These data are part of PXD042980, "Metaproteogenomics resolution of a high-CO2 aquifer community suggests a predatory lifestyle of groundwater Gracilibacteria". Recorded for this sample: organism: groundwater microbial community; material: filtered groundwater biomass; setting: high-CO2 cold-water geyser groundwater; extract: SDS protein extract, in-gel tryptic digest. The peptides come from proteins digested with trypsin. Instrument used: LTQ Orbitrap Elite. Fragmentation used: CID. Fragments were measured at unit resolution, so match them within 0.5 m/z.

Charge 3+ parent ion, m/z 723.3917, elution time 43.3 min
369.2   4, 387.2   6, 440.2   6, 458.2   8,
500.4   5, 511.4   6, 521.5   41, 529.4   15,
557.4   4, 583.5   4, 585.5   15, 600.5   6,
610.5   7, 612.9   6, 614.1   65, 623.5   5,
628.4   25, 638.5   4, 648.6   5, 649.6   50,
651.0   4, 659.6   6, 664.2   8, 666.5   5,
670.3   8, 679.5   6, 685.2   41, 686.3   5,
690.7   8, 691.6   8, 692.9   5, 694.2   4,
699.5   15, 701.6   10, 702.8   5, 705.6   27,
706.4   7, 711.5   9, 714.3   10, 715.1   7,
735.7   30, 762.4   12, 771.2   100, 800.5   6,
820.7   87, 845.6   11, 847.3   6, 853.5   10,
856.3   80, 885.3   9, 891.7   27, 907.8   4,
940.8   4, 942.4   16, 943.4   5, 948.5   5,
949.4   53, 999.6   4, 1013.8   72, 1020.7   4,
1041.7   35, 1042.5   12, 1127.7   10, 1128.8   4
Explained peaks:
m/z 845.6: y8
m/z 1041.7: y10
m/z 521.5: y10²⁺
m/z 585.5: y11²⁺
m/z 614.1: y12²⁺
m/z 649.6: y13²⁺
m/z 685.2: y14²⁺
m/z 735.7: y15²⁺
m/z 771.2: y16²⁺
m/z 820.7: y17²⁺
m/z 856.3: y18²⁺
m/z 891.7: y19²⁺
m/z 949.4: y20²⁺
m/z 1013.8: y21²⁺
m/z 387.2: b4
m/z 458.2: b5
m/z 529.4: b6
m/z 628.4: b7
m/z 800.5: b9
m/z 942.4: b11
m/z 999.6: b12
m/z 500.4: b12²⁺
m/z 1127.7: b13
m/z 612.9: b14²⁺
m/z 369.2: b4-H2O
m/z 440.2: b5-H2O
m/z 610.5: b7-H2O
m/z 853.5: b10-H2O
m/z 699.5: b8 or y7-H2O
m/z 943.4: b11 isotope
m/z 1042.5: y10 isotope
m/z 1128.8: b13 isotope
Proposed sequence: AAEDAAVATAAGKPVQSAEIVAK (almost certain, 99%)
PTMs: none; Chemical formula: C93H158N26O33; Explained intensity: 80%; Neutral mass: 2167.153 Da